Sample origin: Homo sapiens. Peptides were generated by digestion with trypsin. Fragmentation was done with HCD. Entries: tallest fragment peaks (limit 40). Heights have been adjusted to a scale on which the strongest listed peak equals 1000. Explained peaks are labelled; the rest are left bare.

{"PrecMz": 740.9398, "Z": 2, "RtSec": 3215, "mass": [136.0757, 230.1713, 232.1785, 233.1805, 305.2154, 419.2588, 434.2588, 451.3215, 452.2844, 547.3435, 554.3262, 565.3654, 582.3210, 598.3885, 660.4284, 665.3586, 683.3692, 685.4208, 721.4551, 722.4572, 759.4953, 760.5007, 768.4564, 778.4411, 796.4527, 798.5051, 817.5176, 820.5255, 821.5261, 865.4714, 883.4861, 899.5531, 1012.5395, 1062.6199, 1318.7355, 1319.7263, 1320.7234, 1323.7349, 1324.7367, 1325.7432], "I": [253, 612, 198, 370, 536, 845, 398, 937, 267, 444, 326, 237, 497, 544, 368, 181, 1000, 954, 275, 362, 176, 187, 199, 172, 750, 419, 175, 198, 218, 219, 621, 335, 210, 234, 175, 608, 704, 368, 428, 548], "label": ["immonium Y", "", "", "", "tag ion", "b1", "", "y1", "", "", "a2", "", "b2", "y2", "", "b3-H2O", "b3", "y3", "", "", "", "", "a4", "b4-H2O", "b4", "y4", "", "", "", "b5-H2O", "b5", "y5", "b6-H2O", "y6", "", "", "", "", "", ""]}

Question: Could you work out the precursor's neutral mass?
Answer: Using (m/z − 1.00728) × 2, the mass is 1479.865 Da.

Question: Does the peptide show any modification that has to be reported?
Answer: Yes, the peptide has a TMTpro tag on the N-terminus and a TMTpro tag on K7.

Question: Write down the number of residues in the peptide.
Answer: It contains 7 residues.

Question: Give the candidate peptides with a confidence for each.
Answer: [TMTpro]-NYTLSFK[TMTpro] (0.99)